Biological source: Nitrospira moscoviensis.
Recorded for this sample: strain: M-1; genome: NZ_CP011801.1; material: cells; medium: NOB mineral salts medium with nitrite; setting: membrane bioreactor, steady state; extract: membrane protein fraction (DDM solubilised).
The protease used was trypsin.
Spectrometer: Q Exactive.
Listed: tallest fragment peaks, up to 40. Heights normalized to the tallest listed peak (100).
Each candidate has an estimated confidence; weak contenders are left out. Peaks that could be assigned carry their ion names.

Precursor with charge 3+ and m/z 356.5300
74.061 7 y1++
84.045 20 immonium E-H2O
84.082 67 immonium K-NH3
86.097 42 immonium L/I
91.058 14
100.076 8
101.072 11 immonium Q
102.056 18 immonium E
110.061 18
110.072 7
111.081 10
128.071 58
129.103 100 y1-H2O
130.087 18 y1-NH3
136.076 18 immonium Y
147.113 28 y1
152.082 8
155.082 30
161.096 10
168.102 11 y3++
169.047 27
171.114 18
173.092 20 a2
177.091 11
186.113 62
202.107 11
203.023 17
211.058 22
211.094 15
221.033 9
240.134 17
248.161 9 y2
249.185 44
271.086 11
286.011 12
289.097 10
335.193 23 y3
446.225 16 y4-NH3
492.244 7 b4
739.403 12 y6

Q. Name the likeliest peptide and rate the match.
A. AEKYLQSTK, near certain, 99%

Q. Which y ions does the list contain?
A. y1, y2, y3 and y6.